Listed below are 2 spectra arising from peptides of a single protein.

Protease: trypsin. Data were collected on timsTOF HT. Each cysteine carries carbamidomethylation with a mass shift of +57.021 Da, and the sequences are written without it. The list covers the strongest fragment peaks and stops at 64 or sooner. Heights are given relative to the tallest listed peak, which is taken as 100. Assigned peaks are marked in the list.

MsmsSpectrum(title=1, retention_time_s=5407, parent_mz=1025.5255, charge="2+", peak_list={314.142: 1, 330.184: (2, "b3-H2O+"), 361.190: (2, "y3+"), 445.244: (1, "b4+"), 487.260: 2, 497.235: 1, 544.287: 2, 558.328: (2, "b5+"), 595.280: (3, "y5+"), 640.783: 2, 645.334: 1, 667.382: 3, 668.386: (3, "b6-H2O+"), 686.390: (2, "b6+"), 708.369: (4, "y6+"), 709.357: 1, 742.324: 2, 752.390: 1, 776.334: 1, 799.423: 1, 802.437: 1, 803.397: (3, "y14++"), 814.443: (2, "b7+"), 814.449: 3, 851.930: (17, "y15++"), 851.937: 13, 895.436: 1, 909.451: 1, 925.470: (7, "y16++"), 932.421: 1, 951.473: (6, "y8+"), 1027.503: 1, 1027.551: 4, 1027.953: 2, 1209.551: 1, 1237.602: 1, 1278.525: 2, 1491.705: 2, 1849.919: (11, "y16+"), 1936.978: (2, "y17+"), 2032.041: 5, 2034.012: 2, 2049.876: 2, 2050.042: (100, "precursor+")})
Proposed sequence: ISFPIQQGDIGWIYAADR (confident, 99%)

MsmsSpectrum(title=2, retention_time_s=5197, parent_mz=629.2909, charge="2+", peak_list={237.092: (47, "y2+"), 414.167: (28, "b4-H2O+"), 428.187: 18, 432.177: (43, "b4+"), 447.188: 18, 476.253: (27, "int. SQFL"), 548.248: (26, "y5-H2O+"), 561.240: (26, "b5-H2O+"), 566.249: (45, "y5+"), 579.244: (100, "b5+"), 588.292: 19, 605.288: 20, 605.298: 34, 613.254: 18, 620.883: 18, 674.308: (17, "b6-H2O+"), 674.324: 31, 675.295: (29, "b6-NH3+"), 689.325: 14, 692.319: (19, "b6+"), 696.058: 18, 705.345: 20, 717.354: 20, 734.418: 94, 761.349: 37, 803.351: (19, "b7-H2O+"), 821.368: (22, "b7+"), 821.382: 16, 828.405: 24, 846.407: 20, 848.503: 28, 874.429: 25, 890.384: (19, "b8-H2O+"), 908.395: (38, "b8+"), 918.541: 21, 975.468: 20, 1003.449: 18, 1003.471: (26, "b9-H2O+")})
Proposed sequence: DTSQFLESLSM (confident, 99%)

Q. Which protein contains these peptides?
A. Baseplate (A0A6M4B767, Pseudomonas phage).

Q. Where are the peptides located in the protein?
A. ISFPIQQGDIGWIYAADR (86-103), DTSQFLESLSM (104-114).

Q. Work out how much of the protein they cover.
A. 29 out of 221 residues (13%).